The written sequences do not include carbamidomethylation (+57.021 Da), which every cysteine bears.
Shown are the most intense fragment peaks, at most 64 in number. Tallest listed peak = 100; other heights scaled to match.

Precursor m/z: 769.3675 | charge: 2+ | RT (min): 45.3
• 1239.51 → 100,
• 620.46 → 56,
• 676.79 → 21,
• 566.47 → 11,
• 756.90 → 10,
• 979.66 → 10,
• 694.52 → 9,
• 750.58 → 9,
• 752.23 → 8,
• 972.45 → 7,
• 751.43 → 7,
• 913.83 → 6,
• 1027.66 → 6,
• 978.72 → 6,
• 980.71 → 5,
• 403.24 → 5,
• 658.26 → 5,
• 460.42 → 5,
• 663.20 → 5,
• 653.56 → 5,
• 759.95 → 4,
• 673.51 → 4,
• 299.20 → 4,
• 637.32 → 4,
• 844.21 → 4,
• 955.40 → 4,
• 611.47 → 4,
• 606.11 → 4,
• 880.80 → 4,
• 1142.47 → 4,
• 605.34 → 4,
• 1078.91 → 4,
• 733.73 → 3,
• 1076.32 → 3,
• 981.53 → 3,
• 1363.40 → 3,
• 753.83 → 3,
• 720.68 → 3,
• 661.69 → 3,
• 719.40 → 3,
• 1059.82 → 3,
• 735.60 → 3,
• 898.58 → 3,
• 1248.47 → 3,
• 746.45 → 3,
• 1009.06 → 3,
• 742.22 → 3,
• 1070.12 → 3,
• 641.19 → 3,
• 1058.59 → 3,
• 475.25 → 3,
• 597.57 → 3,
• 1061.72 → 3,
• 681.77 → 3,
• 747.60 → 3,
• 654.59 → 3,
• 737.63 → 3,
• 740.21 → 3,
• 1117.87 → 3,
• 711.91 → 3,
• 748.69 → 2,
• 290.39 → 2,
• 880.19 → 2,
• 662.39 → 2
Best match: ANIPDFDAGAYIDR
Confidence in the match: very strong
Modified residues: none | Monoisotopic mass: 1536.7209 Da | Precursor error: -0.3 ppm
Peak identities:
- 1239.51: y11
- 620.46: y11++
- 676.79: y12++
- 566.47: y4
- 694.52: y6
- 972.45: b10
- 403.24: y3
- 658.26: b6
- 299.20: b3
- 637.32: y5
- 955.40: b10-NH3
- 1142.47: y10
- 1248.47: b12
- 641.19: b6-NH3

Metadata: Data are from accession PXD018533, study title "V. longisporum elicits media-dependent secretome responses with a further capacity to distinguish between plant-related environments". Taxonomy: Verticillium longisporum. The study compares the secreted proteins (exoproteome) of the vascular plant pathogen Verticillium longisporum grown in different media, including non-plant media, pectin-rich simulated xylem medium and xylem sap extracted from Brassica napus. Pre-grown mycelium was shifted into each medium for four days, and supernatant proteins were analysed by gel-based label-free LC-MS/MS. Sample conditions: strain: Vl43; material: culture supernatant (exoproteome); medium: simulated xylem medium; time: 4 days in test medium after 4 days pre-culture. Peptides were produced with trypsin as the protease. The measurements used LTQ Orbitrap Velos as the mass spectrometer and CID for fragmentation. Fragment m/z values are accurate only to about 0.5.